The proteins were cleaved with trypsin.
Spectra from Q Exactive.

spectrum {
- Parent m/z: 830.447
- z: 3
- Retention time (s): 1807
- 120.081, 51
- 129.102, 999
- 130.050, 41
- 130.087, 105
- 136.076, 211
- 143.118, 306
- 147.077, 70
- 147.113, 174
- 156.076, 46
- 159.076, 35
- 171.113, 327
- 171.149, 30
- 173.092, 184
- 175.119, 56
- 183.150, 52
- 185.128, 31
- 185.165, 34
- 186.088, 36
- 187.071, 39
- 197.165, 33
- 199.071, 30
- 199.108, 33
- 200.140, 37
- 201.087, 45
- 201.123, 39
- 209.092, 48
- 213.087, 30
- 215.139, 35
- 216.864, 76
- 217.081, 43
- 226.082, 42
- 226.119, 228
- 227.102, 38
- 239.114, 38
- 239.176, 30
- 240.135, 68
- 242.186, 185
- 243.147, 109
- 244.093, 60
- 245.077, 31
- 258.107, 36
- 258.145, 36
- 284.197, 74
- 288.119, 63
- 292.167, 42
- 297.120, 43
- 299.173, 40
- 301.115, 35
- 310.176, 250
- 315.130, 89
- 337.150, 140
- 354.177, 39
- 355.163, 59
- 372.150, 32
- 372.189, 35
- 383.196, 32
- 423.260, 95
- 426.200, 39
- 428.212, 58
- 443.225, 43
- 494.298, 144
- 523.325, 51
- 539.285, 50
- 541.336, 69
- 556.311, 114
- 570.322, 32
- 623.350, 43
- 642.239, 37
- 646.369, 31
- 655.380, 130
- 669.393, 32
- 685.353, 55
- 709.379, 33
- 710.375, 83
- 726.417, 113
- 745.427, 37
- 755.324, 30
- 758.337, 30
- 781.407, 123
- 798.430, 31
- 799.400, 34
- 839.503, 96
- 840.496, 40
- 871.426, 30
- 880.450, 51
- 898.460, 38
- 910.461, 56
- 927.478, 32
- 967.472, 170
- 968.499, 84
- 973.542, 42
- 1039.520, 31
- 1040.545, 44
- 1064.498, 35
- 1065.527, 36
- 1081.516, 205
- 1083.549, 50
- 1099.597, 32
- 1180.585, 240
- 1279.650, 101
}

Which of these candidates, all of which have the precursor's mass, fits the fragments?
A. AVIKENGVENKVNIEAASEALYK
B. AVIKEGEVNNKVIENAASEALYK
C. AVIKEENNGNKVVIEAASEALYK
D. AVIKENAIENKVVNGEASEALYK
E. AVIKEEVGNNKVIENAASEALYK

Candidate D. Series b and y, matched ions: 12 for A, 11 for B, 12 for C, 19 for D and 11 for E.

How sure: 99%
Fragment annotation: [(147.11, "y1+"), (310.18, "y2+"), (423.26, "y3+"), (494.30, "y4+"), (623.35, "y5+"), (710.38, "y6+"), (781.41, "y7+"), (910.46, "y8+"), (967.47, "y9+"), (1081.52, "y10+"), (1180.59, "y11+"), (1279.65, "y12+"), (1039.52, "y19++"), (171.11, "b2+"), (284.20, "b3+"), (541.34, "b5+"), (655.38, "b6+"), (726.42, "b7+"), (839.50, "b8+"), (129.10, "y1-H2O+"), (130.09, "y1-NH3+"), (292.17, "y2-H2O+"), (147.08, "y2-NH3++"), (1064.50, "y10-NH3+"), (523.33, "b5-H2O+"), (709.38, "b7-NH3+"), (646.37, "b12-H2O++"), (143.12, "a2+"), (159.08, "int. AS"), (173.09, "int. EA-CO"), (185.13, "int. AI"), (186.09, "int. NA"), (187.07, "int. GE"), (199.07, "int. SE-H2O"), (201.09, "int. EA"), (217.08, "int. SE"), (226.08, "int. EN-H2O"), (240.14, "int. KE-H2O"), (242.19, "int. IK"), (243.15, "int. NK"), (244.09, "int. EN"), (258.11, "int. GEA"), (258.15, "int. KE"), (288.12, "int. EAS"), (297.12, "int. ENA-H2O"), (299.17, "int. NAI"), (301.12, "int. NGE"), (315.13, "int. ENA"), (354.18, "int. KEN-H2O"), (372.15, "int. NGEA"), (372.19, "int. KEN"), (428.21, "int. ENAI"), (443.23, "int. KENA"), (136.08, "immonium Y")]